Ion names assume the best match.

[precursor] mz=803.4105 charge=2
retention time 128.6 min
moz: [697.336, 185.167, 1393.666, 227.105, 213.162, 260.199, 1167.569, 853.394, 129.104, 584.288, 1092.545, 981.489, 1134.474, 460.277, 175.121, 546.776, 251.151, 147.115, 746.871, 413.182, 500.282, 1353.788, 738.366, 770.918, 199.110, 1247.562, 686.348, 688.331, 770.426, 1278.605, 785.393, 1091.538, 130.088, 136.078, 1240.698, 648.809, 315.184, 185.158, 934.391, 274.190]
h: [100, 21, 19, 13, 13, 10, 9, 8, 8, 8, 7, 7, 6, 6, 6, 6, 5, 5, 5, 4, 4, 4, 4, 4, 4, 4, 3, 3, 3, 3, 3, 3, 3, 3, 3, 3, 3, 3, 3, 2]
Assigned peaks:
147.115,y1
260.199,y2
460.277,y4
738.366,y6
853.394,y7
981.489,y8
1167.569,y9
584.288,y9^2
648.809,y10^2
1393.666,y11
697.336,y11^2
746.871,y12^2
213.162,b2
129.104,y1-18
130.088,y1-17
1278.605,y10-18
688.331,y11-18^2
185.167,a2
227.105,PE internal
315.184,WK internal
413.182,PEW internal
136.078,imm. Y
ID: IVPEWKDYDAELK
Assignment confidence: near certain
Modified residues: none | Molecular formula: C75H112N16O23 | Precursor mass error: -1.4 ppm | Intensity explained: 78% | Bonds covered: 10 of 12 | Source protein: UDP-glucose:glycoprotein glucosyltransferase (Uggt, Q09332) | Position in protein: 1493-1505 | Organism: Drosophila melanogaster

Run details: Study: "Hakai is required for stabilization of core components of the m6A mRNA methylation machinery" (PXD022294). Organism(s): Drosophila melanogaster. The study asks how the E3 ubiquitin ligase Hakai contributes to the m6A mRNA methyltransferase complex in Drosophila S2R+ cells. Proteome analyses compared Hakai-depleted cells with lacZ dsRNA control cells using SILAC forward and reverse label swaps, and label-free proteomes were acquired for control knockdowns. Experimental condition: strain: S2R+; material: cells; genotype: control knockdown (lacZ dsRNA). The peptides come from proteins digested with trypsin. Instrument and fragmentation method: Q Exactive Plus, HCD.